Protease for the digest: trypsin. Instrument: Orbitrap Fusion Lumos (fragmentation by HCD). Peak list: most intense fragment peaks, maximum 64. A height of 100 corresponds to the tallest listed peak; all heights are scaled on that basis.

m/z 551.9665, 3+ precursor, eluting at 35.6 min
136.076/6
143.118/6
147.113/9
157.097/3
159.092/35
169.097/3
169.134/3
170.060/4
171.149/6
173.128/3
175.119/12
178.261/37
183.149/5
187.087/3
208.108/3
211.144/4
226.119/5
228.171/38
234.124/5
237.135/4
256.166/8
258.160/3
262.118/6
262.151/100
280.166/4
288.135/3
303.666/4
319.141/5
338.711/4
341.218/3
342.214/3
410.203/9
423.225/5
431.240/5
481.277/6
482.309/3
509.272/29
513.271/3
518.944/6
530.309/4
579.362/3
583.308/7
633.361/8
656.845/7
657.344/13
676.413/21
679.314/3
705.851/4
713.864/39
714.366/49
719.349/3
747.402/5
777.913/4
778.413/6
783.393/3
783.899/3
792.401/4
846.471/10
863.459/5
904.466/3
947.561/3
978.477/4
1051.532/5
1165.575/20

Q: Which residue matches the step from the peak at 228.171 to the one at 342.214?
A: Difference 114.043, in line with asparagine (N) (residue mass 114.043).

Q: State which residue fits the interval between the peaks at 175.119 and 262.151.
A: The gap equals 87.032 and corresponds to serine (S), which has a residue mass of 87.032.

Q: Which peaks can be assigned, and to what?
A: 136.076 Imm-Y, 159.092 Imm-W, 175.119 y_1, 211.144 b_2-NH3, 228.171 b_2, 234.124 internal-NF-CO, 262.118 internal-NF, 262.151 y_2, 319.141 internal-NFG, 342.214 b_3, 518.944 y_12+++, 583.308 y_9++, 656.845 y_10++, 679.314 y_5-NH3, 713.864 y_11++, 714.366 y_11++ iso1, 777.913 y_12++, 778.413 y_12++ iso1, 792.401 y_6-NH3, 978.477 y_7-NH3

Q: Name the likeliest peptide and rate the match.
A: VKNFGIWLRYDSR, probability 99%